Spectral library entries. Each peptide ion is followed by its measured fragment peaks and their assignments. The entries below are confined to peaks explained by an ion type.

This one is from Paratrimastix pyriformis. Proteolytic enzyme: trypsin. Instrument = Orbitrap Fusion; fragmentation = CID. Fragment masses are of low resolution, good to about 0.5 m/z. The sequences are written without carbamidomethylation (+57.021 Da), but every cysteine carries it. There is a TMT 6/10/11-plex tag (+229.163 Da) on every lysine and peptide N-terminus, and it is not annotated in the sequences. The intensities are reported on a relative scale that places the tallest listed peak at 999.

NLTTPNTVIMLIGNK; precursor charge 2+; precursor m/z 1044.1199
344.3 (336) "b1"
376.3 (161) "y1"
457.5 (321) "b2"
473.4 (241) "y2-NH3"
547.2 (595) "y3"
548.3 (226) "y3 13C"
558.3 (469) "b3"
641.3 (223) "b4-H2O"
659.4 (742) "b4"
660.5 (999) "y4"
773.4 (174) "y5"
904.7 (305) "y6"
905.9 (167) "y6 13C"
1017.6 (332) "y7"
1018.7 (264) "y7 13C"
1035.5 (374) "prec-H2O 2+"
1070.5 (219) "b8"
1183.7 (204) "b9"
1427.9 (199) "b11"
1428.9 (991) "y11"
1530.0 (217) "y12"
1541.0 (181) "b12"
1631.0 (164) "y13"
Reliability: 99%

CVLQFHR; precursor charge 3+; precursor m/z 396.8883
175.2 (87) "y1"
230.2 (124) "y3 2+"
294.3 (90) "y4 2+"
301.7 (191) "b3 2+"
312.3 (203) "y2"
350.7 (82) "y5 2+"
390.2 (139) "b1"
391.2 (453) "prec-H2O 3+"
459.2 (749) "y3"
460.3 (83) "y3 13C"
489.2 (999) "b2"
490.2 (144) "b2 13C"
507.8 (63) "b6 2+"
570.3 (186) "y4-NH3"
587.2 (580) "y4"
588.3 (83) "y4 13C"
602.4 (349) "b3"
603.5 (36) "b3 13C"
730.4 (80) "b4"
877.4 (33) "b5"
Reliability: 99%

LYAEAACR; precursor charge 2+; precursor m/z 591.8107
175.2 (94) "y1"
318.2 (136) "y2-NH3"
343.2 (375) "b1"
389.2 (140) "y3-NH3"
477.2 (816) "y4"
506.4 (251) "b2"
577.3 (191) "b3"
582.8 (377) "prec-H2O 2+"
606.2 (109) "y5"
677.2 (256) "y6"
678.2 (143) "y6 13C"
706.3 (944) "b4"
777.4 (468) "b5"
840.4 (999) "y7"
848.5 (697) "b6"
980.5 (100) "a7"
1008.5 (154) "b7"
Reliability: 99%

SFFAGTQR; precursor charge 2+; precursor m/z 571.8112
175.2 (98) "y1"
286.2 (77) "y2-NH3"
317.3 (196) "b1"
436.2 (73) "a2"
444.1 (54) "y4-NH3"
461.3 (120) "y4"
464.2 (189) "b2"
532.2 (183) "y5"
562.8 (999) "prec-H2O 2+"
583.2 (70) "a3"
611.3 (370) "b3"
679.4 (268) "y6"
682.3 (466) "b4"
739.4 (387) "b5"
822.4 (128) "b6-H2O"
826.5 (371) "y7"
840.5 (356) "b6"
940.6 (75) "a7"
950.5 (111) "b7-H2O"
968.5 (337) "b7"
Reliability: 99%

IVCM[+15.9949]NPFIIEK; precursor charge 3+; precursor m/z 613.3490
309.7 (25) "y3 2+"
366.5 (34) "y4 2+"
376.4 (253) "y1"
377.3 (38) "y1 13C"
432.4 (71) "b5 2+"
442.4 (23) "b2"
480.9 (191) "b6 2+"
505.4 (336) "y2"
506.3 (96) "y2 13C"
554.6 (999) "b7 2+"
600.3 (36) "y3-H2O"
618.3 (73) "y3"
667.7 (452) "b9 2+"
731.5 (161) "y4"
863.4 (98) "b5"
864.4 (70) "b5 13C"
1107.6 (56) "b7"
1108.7 (46) "b7 13C"
Reliability: 99%